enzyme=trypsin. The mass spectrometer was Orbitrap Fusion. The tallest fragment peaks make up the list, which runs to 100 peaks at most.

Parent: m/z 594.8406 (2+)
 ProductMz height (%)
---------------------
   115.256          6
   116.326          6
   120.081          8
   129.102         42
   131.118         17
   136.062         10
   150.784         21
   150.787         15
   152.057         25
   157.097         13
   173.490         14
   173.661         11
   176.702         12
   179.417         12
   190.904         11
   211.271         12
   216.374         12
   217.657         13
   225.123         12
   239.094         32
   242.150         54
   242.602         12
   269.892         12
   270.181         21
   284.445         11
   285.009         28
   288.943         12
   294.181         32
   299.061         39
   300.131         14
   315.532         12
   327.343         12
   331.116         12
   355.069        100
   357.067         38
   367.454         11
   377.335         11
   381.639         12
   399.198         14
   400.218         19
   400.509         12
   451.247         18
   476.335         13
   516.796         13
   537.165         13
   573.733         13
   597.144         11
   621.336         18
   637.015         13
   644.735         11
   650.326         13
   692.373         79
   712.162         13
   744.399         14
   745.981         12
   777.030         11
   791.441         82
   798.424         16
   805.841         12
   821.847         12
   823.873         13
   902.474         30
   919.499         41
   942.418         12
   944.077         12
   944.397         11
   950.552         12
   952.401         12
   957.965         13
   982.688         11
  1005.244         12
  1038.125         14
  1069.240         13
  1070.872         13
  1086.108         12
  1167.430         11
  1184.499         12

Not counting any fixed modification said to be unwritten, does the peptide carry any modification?
No, none.

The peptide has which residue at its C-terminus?
Lysine, i.e. K.

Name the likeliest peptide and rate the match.
GVLQVANNVFK - 0.99

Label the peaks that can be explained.
120.081 is immonium F, 129.102 is a2, 157.097 is b2, 270.181 is b3, 294.181 is y2, 300.131 is int. ANN, 399.198 is int. VANN, 516.796 is y9²⁺, 621.336 is y5, 692.373 is y6, 791.441 is y7, 902.474 is y8-NH3, 919.499 is y8